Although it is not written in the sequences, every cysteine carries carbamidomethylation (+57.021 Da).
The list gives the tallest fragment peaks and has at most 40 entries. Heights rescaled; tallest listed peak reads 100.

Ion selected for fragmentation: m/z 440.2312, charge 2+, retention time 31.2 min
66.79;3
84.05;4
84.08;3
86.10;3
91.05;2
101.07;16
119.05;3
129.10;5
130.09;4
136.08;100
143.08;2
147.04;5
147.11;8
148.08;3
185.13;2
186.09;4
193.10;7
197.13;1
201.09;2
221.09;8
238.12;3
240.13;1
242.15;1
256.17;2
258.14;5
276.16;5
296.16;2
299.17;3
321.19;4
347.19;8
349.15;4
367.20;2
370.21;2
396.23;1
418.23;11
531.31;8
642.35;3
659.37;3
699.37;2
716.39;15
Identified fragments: 147.11 [y1 +K], 276.16 [y2 +E], 347.19 [y3 +A], 418.23 [y4 +A], 531.31 [y5 +L], 659.37 [y6 +Q], 716.39 [y7 +G], 221.09 [b2 +YG], 349.15 [b3 +Q], 129.10 [y1-H2O], 130.09 [y1-NH3], 258.14 [y2-H2O], 642.35 [y6-NH3], 321.19 [y6-H2O++], 699.37 [y7-NH3], 193.10 [a2], 143.08 [AA internal], 185.13 [LA internal], 186.09 [GQ internal], 201.09 [AE internal], 242.15 [QL internal], 256.17 [LAA internal], 299.17 [GQL internal], 370.21 [GQLA internal], 84.05 [immonium E-H2O], 84.08 [immonium K-NH3], 86.10 [immonium L/I], 101.07 [immonium Q], 136.08 [immonium Y]
Best candidate: YGQLAAEK
Match probability: 99%
Close rivals: none
Calculated mass: 878.4498 Da; Error: -2.2 ppm; Intensity explained: 90%; Backbone bonds with an ion: 7 of 7; Protein: Soluble lytic murein transglycosylase SdpA (sdpA, A0A0H3C7P1); Protein positions: 411-418; Protein's organism: Caulobacter vibrioides; Neutral mass: 878.448 Da; Residues whose order the peaks leave open: none

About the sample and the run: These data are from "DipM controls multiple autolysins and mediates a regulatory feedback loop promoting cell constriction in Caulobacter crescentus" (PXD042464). The sample was sourced from Caulobacter vibrioides. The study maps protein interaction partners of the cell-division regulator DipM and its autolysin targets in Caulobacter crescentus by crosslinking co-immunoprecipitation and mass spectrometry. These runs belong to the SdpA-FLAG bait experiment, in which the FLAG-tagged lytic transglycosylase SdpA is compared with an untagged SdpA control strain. Recorded for this sample: strain: NA1000 derivative; material: cells; extract: anti-FLAG co-immunoprecipitation after formaldehyde crosslinking. Digestion of the proteins employed trypsin. The mass spectrometer used was Q Exactive Plus, with HCD as the fragmentation method.